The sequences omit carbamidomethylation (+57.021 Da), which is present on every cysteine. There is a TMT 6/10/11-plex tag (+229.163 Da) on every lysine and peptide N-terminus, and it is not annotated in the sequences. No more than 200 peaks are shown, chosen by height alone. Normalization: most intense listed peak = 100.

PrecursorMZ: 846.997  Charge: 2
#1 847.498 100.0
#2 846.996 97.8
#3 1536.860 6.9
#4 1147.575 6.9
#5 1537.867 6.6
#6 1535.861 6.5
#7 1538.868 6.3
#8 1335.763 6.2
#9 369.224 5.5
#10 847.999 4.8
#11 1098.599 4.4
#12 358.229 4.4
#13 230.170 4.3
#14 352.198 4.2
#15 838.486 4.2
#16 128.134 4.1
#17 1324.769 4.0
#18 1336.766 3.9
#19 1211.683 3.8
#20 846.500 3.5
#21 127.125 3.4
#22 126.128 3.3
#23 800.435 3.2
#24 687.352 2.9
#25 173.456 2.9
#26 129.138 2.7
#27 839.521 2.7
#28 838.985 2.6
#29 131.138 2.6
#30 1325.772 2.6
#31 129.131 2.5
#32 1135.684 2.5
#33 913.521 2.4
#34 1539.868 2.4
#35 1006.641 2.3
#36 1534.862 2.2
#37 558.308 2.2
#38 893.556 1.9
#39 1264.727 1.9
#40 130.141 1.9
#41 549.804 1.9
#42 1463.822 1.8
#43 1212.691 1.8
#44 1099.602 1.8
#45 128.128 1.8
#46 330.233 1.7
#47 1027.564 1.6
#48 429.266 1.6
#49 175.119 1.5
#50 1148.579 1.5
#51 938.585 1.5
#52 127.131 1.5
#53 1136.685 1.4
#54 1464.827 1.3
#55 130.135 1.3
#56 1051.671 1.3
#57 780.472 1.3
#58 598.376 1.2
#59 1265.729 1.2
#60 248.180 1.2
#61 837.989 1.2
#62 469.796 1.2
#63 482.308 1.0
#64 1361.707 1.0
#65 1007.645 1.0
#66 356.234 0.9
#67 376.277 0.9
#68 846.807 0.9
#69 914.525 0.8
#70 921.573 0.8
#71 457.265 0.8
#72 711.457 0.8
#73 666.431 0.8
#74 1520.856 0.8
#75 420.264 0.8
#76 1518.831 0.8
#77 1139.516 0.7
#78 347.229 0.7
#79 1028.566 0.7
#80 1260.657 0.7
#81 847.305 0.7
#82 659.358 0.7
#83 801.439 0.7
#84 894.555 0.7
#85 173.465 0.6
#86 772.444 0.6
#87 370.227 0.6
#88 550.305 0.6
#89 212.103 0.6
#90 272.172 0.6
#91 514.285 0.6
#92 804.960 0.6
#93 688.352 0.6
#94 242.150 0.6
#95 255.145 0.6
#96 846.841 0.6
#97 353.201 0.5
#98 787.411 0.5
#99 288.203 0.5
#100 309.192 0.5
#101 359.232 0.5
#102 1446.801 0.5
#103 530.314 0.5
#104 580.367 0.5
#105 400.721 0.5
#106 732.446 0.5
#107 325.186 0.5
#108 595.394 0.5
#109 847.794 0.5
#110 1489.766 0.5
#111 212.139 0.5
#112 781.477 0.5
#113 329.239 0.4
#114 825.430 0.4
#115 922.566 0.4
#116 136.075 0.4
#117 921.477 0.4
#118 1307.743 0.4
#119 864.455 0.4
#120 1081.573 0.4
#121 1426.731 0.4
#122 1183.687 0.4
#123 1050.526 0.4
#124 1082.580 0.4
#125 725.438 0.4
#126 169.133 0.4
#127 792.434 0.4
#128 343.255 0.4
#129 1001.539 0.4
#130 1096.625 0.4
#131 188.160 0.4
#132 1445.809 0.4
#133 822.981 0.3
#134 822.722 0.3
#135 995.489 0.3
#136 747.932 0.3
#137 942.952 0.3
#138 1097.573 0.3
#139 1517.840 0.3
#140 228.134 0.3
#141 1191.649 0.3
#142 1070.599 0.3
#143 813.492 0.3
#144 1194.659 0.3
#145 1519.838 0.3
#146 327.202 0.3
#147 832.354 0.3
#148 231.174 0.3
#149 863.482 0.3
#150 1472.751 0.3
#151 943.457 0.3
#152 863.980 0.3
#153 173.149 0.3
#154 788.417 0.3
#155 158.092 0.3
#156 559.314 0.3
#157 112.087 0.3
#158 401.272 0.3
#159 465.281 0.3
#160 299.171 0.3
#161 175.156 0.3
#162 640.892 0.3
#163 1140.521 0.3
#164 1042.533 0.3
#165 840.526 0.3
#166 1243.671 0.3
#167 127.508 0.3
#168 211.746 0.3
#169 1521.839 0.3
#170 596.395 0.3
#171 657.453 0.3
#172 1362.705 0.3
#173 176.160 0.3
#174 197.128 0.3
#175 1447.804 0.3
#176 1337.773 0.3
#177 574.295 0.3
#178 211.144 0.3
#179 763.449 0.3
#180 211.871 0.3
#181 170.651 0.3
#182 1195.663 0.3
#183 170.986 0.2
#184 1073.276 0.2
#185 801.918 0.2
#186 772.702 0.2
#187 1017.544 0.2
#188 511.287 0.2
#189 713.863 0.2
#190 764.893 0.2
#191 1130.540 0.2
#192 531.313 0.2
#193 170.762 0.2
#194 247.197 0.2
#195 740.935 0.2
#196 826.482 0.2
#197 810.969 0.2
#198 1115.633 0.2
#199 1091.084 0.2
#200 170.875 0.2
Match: QAEEILNAILPPR
Estimated confidence: 99%
Close rivals: nothing close
PTMs: only the fixed ones
Formula: C73[13C]4H130N19[15N]O22
Monoisotopic mass: 1691.9773 Da
Share of listed intensity explained: 77%
Cleavages seen: 12 of 12
From protein: Axonemal dynein light intermediate polypeptide 1 (DNALI1, O14645)
Location: 64-76
Species: Homo sapiens
Observed mass: 1691.979 Da
Assignments:
* 847.50 = p++ M+1
* 847.00 = p++
* 1335.76 = y_12
* 369.22 = y_3
* 848.00 = p++ M+2
* 1098.60 = b_8
* 358.23 = b_1
* 230.17 = tag ion
* 352.20 = y_3-NH3
* 838.49 = p-NH3++
* 128.13 = tag reporter
* 1324.77 = b_10
* 1336.77 = y_12 M+1
* 1211.68 = b_9
* 127.13 = tag reporter
* 126.13 = tag reporter
* 800.44 = b_5
* 687.35 = b_4
* 129.14 = tag reporter
* 838.99 = p-NH3++ M+1
* 131.14 = tag reporter
* 1325.77 = b_10 M+1
* 129.13 = tag reporter
* 1135.68 = y_10
* 913.52 = b_6
* 1006.64 = y_9
* 558.31 = b_3
* 893.56 = y_8
* 1264.73 = y_11
* 130.14 = tag reporter
* 1212.69 = b_9 M+1
* 1099.60 = b_8 M+1
* 128.13 = tag reporter
* 330.23 = a_1
* 1027.56 = b_7
* 429.27 = b_2
* 175.12 = y_1
* 127.13 = tag reporter
* 1136.69 = y_10 M+1
* 130.14 = tag reporter
* 780.47 = y_7
* 1265.73 = y_11 M+1
* 837.99 = p-H2O++
* 482.31 = y_4
* 1007.65 = y_9 M+1
* 914.53 = b_6 M+1
* 666.43 = y_6
* 1028.57 = b_7 M+1
* 659.36 = a_4
* 801.44 = b_5 M+1
* 894.56 = y_8 M+1
* 772.44 = a_5
* 370.23 = y_3 M+1
* 272.17 = y_2
* 688.35 = b_4 M+1
* 255.15 = y_2-NH3
* 353.20 = y_3-NH3 M+1
* 359.23 = b_1 M+1
* 530.31 = a_3
* 595.39 = y_5
* 781.48 = y_7 M+1
* 1307.74 = b_10-NH3
* 1081.57 = b_8-NH3
* 1183.69 = a_9
* 1082.58 = b_8-NH3 M+1
* 228.13 = int. LN
* 1070.60 = a_8
* 1194.66 = b_9-NH3
* 231.17 = tag ion M+1
* 158.09 = y_1-NH3
* 559.31 = b_3 M+1
* 112.09 = immonium R-NH3
* 401.27 = a_2
* 465.28 = y_4-NH3
* 299.17 = int. LNA
* 596.40 = y_5 M+1
* 1337.77 = y_12 M+2
* 211.14 = int. LP
* 763.45 = y_7-NH3
* 1195.66 = b_9-NH3 M+1
* 531.31 = a_3 M+1

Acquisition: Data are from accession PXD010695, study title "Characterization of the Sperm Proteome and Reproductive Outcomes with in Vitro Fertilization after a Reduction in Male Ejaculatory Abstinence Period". Sample origin: Homo sapiens. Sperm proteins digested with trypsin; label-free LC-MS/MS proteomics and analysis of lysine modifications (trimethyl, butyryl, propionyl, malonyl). Sample details: material: sperm from semen; clinical group: normal. Protein cleavage by trypsin. Setup: Orbitrap Fusion, HCD.